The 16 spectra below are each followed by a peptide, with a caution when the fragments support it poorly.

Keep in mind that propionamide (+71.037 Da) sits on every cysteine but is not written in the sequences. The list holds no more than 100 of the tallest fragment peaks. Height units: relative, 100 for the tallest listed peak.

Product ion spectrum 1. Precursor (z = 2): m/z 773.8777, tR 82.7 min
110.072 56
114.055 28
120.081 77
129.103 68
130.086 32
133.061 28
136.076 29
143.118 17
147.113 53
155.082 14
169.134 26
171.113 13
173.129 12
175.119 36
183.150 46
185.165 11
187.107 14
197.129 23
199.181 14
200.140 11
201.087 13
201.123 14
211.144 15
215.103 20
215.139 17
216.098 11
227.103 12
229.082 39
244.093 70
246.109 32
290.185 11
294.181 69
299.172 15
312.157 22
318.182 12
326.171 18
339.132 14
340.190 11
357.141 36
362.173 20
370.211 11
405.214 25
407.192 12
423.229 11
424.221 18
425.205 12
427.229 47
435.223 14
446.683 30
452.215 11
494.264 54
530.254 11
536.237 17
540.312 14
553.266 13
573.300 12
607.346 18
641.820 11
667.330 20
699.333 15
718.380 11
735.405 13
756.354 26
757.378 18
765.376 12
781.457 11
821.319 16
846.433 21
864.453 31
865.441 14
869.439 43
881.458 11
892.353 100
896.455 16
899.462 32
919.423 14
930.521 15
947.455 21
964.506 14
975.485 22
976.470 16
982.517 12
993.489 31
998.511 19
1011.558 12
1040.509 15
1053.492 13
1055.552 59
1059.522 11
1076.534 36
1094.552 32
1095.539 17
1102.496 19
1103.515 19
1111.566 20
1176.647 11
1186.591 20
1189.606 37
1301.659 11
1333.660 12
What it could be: unidentified
Neutral mass: 1545.741 Da

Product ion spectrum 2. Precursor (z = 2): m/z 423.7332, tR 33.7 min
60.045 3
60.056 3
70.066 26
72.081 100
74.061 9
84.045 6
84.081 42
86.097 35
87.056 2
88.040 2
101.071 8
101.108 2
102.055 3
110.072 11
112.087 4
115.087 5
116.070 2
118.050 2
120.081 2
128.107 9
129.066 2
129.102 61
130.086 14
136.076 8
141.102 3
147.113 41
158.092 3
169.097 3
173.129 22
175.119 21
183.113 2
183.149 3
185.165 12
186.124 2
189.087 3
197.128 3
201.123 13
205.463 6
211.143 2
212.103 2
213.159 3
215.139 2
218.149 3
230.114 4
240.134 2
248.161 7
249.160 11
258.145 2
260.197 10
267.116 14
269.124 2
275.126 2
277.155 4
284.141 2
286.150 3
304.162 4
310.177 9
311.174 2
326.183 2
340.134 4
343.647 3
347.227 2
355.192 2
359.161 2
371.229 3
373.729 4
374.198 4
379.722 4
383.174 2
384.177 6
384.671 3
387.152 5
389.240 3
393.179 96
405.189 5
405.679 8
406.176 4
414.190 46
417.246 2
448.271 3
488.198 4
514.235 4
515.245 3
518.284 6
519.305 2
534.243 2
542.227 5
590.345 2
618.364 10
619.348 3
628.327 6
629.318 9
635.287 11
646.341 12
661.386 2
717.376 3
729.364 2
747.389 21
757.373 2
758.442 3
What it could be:
1. VTQEEIK (very likely)
Intensity explained: 49%; Species: Homo sapiens; Neutral mass: 845.452 Da
Assignments: 147.113 y(1), 260.197 y(2), 389.240 y(3), 518.284 y(4), 646.341 y(5), 747.389 y(6), 374.198 y(6)++, 201.123 b(2), 129.102 y(1)-H2O, 130.086 y(1)-NH3, 371.229 y(3)-H2O, 628.327 y(5)-H2O, 629.318 y(5)-NH3, 183.113 b(2)-H2O, 311.174 b(3)-H2O, 173.129 a(2), 387.152 int QEE, 488.198 int TQEE, 72.081 imm V, 74.061 imm T, 84.045 imm E-H2O, 84.081 imm K-NH3, 86.097 imm L/I, 101.071 imm Q, 101.108 imm K, 102.055 imm E

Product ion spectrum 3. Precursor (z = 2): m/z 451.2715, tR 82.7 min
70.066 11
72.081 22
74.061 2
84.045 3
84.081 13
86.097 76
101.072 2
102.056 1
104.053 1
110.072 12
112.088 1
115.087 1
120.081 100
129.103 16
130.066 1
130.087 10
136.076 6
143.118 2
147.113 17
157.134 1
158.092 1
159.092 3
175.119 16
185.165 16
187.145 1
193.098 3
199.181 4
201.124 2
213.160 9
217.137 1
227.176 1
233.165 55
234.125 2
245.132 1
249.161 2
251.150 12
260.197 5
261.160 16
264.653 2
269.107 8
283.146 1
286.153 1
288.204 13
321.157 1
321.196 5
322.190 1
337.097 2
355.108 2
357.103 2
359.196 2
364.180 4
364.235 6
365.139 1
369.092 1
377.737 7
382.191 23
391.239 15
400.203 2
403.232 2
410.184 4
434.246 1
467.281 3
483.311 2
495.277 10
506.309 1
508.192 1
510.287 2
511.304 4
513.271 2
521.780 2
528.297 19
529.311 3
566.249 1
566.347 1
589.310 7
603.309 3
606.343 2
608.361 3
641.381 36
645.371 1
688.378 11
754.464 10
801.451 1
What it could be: unidentified
Neutral mass: 900.528 Da

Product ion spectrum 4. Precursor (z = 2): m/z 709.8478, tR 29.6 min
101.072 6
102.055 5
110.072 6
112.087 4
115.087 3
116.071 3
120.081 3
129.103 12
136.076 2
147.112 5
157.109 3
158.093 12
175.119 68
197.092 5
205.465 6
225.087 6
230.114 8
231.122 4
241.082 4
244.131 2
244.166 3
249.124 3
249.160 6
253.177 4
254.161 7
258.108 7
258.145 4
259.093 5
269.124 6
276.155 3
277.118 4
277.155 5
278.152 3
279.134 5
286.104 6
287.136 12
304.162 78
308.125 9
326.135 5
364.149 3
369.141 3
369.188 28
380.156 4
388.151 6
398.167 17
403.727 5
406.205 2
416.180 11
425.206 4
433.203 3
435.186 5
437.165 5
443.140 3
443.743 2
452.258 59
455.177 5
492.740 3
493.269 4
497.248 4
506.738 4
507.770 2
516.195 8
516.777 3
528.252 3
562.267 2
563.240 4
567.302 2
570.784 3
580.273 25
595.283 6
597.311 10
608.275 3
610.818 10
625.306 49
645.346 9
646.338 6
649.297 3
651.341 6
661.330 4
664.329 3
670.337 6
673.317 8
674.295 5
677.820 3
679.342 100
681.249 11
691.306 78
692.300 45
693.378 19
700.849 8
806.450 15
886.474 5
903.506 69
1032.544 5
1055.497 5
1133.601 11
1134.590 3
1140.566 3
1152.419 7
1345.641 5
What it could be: no reliable match
Neutral mass: 1417.681 Da

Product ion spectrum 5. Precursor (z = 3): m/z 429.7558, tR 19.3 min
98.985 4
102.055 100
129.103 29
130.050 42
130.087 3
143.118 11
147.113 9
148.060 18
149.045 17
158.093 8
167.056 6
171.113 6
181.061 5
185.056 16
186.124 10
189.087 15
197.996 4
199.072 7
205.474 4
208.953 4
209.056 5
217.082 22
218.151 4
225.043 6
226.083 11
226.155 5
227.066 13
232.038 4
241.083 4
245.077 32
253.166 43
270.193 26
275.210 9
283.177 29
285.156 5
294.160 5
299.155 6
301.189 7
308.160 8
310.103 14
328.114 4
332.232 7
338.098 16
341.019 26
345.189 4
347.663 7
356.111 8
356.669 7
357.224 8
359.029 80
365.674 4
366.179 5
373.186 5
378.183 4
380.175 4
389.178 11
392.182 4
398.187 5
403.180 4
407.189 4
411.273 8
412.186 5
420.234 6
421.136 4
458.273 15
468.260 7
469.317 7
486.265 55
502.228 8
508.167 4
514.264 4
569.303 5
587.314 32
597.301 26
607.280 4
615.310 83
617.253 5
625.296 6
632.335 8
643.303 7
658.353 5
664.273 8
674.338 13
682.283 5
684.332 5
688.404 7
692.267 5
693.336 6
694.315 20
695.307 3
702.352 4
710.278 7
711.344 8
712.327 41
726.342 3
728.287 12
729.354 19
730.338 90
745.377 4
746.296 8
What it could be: not identified
Neutral mass: 1286.246 Da

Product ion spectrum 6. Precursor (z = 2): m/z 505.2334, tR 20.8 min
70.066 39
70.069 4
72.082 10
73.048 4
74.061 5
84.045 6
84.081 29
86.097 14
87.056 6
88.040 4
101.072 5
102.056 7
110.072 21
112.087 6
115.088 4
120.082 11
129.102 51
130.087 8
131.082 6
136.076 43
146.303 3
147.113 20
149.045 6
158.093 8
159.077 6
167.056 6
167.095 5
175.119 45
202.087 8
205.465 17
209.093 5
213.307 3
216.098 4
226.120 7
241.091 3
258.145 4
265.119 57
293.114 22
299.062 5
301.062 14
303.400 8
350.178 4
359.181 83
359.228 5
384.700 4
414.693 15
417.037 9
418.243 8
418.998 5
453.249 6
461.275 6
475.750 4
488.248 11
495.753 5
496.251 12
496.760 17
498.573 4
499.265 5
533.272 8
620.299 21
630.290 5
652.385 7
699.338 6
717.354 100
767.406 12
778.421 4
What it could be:
1. YEPSDKDR (very likely)
Intensity explained: 57%; Species: Homo sapiens; Neutral mass: 1008.452 Da
Assignments: 175.119 y(1), 418.243 y(3), 533.272 y(4), 620.299 y(5), 717.354 y(6), 359.181 y(6)++, 293.114 b(2), 158.093 y(1)-NH3, 699.338 y(6)-H2O, 350.178 y(6)-H2O++, 414.693 y(7)-H2O++, 265.119 a(2), 70.066 imm P, 84.045 imm E-H2O, 84.081 imm K-NH3, 88.040 imm D, 102.056 imm E, 112.087 imm R-NH3, 136.076 imm Y

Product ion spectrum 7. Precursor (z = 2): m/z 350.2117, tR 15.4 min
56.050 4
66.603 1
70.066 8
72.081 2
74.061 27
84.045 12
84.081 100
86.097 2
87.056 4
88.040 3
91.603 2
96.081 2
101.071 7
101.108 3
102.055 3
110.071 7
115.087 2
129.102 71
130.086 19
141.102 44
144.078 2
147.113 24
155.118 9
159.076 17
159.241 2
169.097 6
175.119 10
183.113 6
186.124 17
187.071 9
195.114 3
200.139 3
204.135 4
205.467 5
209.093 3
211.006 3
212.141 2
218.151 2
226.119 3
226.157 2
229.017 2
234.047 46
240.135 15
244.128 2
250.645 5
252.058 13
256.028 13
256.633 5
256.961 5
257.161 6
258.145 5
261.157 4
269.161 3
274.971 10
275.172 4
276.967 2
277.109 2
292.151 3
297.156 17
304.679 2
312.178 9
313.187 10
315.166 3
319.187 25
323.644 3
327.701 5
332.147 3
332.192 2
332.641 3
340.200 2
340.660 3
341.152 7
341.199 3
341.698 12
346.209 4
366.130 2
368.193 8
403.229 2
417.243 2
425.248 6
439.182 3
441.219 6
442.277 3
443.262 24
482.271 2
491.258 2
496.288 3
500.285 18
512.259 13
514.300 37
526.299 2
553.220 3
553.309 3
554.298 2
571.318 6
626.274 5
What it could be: none found
Neutral mass: 698.409 Da

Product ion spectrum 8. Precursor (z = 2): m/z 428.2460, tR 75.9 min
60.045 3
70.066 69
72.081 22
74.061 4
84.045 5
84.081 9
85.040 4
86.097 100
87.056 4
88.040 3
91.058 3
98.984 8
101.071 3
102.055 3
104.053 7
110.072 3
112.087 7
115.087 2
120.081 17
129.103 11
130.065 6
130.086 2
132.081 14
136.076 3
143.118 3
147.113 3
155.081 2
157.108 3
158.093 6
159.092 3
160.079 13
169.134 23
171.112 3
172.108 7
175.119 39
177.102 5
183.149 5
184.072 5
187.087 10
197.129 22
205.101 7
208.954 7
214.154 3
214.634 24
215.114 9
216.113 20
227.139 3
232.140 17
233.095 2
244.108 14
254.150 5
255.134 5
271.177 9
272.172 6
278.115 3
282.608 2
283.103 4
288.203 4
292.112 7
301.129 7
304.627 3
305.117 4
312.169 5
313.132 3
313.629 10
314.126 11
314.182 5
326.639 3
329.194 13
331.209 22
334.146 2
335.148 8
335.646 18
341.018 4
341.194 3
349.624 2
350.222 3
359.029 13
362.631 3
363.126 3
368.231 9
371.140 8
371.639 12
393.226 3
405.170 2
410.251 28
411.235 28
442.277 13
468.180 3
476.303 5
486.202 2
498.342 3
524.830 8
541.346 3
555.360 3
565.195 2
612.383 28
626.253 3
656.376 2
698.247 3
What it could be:
1. GWGLLGPR (very likely)
Intensity explained: 36%; Species: Homo sapiens; Neutral mass: 854.477 Da
Assignments: 175.119 y(1), 272.172 y(2), 329.194 y(3), 442.277 y(4), 555.360 y(5), 612.383 y(6), 244.108 b(2), 301.129 b(3), 157.108 y(1)-H2O, 158.093 y(1)-NH3, 312.169 y(3)-NH3, 216.113 a(2), 70.066 imm P, 86.097 imm L/I, 112.087 imm R-NH3, 159.092 imm W

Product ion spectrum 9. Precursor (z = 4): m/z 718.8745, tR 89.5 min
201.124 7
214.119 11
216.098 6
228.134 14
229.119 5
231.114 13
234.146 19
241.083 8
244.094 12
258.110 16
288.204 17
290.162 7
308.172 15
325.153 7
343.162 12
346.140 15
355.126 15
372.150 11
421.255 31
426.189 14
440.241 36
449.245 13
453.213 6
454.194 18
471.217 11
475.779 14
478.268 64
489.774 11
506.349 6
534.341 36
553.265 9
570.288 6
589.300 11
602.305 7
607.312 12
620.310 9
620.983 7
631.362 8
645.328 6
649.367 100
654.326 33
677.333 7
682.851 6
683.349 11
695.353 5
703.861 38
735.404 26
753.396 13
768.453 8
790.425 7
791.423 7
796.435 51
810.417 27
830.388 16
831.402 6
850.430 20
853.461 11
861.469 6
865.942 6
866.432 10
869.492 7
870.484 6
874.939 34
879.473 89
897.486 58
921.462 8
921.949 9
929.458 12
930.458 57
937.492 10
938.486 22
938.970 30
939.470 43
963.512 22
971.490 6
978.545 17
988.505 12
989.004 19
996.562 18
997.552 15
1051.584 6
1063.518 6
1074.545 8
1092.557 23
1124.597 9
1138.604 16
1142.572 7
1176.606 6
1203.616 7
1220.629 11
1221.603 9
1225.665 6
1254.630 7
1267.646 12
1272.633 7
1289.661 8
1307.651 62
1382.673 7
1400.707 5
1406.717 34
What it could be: unassigned
Neutral mass: 2871.469 Da

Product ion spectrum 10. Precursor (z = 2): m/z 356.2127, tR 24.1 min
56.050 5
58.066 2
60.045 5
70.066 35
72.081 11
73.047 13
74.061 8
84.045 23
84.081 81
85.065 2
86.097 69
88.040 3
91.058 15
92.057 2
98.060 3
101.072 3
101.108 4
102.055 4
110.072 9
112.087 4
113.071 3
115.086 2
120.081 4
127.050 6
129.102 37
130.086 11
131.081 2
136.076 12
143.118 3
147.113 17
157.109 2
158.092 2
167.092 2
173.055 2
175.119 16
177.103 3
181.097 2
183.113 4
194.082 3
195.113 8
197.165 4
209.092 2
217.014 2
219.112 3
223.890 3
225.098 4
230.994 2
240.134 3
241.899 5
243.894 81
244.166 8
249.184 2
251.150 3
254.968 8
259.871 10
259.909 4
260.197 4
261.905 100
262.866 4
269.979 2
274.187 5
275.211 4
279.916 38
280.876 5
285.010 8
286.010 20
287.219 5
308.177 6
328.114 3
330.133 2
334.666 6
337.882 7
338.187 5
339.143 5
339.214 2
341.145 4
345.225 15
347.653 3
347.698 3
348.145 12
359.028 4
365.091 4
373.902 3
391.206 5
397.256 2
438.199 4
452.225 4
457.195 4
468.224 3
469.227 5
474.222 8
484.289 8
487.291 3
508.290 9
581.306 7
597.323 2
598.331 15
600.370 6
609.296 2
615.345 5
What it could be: none found
Neutral mass: 710.411 Da

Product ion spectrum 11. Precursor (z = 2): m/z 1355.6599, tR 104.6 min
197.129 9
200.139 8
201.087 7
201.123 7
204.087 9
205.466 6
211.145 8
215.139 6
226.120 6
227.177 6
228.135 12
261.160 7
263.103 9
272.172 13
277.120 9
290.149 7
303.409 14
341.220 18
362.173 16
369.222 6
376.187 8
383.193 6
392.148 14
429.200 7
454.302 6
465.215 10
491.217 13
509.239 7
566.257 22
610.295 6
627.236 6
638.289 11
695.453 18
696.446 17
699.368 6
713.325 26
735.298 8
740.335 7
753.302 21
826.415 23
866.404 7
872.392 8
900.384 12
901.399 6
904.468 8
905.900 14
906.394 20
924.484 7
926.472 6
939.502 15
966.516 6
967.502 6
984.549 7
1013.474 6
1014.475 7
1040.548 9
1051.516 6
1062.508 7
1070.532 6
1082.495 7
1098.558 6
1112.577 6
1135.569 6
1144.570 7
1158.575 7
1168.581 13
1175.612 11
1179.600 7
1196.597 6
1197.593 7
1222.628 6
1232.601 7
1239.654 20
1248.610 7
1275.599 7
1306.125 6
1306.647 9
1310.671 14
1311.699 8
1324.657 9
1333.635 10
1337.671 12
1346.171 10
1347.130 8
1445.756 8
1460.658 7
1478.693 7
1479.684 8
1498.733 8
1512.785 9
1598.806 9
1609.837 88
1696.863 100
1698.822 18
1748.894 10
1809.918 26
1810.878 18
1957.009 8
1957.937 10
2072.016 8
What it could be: not identified
Neutral mass: 2709.305 Da

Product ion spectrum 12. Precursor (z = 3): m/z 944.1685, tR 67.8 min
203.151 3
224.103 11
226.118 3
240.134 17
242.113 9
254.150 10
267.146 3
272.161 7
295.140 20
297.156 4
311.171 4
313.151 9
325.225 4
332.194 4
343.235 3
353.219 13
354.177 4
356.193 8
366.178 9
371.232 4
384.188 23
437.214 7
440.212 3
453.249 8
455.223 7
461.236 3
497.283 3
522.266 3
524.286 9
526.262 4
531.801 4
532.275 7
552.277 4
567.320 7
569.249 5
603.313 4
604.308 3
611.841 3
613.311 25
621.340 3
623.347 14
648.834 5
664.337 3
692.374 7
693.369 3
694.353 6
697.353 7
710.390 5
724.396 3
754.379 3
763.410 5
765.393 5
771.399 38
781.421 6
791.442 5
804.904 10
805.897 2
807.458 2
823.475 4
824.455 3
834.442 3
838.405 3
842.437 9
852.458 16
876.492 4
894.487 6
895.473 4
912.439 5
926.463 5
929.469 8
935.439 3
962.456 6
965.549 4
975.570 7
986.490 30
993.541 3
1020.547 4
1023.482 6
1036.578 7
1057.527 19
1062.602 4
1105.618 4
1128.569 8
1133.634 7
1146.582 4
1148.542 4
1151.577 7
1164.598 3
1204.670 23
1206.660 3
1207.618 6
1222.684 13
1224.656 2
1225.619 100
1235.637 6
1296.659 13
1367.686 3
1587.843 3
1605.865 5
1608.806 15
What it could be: not identified
Neutral mass: 2829.484 Da

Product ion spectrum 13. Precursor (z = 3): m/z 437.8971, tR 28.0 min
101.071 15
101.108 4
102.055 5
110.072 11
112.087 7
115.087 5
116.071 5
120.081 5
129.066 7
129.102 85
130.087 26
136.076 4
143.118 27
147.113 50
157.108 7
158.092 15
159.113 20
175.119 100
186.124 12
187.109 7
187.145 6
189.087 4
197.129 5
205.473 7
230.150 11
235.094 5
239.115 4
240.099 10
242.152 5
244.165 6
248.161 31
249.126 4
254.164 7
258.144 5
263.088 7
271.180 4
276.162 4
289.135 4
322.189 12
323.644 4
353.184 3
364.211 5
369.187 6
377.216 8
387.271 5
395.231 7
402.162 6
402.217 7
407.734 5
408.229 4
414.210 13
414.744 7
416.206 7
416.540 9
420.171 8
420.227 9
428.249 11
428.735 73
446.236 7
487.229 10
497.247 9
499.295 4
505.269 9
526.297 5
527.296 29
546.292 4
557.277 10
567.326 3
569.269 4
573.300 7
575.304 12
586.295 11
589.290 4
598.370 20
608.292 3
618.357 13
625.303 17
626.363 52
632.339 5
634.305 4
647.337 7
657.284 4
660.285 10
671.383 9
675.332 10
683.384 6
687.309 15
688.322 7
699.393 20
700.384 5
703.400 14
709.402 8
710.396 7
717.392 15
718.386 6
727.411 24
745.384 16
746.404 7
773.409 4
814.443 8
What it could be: unknown
Neutral mass: 1310.669 Da

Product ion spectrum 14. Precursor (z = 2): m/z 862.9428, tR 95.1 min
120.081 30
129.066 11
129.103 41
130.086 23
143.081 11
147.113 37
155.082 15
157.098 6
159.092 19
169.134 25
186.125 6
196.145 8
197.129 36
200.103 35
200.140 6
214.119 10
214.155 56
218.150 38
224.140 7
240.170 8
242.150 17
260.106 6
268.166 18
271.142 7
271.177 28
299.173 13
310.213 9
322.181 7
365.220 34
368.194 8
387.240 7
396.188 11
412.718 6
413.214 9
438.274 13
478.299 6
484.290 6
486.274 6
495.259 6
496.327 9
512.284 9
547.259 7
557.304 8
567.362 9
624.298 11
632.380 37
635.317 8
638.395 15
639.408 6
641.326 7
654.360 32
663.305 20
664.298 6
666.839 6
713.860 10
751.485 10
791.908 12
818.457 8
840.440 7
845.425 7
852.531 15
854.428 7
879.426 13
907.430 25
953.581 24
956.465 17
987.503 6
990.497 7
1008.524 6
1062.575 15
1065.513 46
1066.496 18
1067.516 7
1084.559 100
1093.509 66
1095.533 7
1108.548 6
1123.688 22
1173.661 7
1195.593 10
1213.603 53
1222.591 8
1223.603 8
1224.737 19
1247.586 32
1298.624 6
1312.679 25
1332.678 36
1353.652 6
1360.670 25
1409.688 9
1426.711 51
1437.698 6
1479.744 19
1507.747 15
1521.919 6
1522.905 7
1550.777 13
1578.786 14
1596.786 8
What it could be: no peptide assigned
Neutral mass: 1723.871 Da

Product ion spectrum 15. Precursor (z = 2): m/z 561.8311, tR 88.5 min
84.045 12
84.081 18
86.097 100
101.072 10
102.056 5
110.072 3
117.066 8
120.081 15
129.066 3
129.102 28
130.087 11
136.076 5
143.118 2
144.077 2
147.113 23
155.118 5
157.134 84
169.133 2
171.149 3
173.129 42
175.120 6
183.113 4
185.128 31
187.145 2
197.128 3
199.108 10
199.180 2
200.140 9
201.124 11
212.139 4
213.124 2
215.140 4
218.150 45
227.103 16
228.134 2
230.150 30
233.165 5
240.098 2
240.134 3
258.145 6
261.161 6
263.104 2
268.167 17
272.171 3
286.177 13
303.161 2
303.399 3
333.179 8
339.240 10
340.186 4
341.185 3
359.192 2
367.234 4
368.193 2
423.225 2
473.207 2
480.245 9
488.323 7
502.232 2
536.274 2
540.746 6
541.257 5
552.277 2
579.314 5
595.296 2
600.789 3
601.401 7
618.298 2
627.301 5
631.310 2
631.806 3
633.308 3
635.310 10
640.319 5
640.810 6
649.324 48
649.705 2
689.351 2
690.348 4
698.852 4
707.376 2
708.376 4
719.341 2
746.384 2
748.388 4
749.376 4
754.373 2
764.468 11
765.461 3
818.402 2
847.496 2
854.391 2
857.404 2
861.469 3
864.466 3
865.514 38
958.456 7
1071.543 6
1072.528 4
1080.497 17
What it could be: no reliable match
Neutral mass: 1121.648 Da

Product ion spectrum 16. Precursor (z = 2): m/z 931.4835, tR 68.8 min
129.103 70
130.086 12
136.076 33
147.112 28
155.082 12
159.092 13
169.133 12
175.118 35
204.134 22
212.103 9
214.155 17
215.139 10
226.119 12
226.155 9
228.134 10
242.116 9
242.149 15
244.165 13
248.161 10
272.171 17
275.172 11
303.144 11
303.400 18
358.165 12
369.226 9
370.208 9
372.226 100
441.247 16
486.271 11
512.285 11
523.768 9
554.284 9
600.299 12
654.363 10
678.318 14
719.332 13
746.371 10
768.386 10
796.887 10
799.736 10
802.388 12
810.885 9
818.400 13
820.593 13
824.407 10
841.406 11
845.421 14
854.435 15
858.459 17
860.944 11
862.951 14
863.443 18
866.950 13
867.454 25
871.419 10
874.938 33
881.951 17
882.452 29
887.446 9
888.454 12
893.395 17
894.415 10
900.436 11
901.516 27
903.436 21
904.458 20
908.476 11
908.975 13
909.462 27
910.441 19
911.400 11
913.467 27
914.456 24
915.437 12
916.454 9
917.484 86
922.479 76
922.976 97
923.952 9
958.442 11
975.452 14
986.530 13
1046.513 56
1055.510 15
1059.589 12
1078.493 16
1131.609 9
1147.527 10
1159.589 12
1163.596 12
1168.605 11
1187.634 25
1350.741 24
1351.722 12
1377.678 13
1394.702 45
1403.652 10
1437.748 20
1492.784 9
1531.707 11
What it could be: unassigned
Neutral mass: 1860.952 Da

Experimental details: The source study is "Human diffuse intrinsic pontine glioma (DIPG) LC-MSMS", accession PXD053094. The origin of the sample is Homo sapiens. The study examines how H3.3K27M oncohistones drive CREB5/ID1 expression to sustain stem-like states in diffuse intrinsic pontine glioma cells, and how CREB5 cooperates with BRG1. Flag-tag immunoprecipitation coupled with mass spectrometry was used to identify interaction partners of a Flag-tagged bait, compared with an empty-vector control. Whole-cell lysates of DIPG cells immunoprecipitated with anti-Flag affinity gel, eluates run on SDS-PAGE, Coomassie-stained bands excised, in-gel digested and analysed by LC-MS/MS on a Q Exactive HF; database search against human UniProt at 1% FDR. Sample details: material: anti-Flag immunoprecipitate from whole-cell lysate; extract: Flag affinity pull-down, SDS-PAGE gel bands. Digestion of the proteins employed trypsin. Mass spectrometer: Q Exactive HF. Fragmentation method: HCD.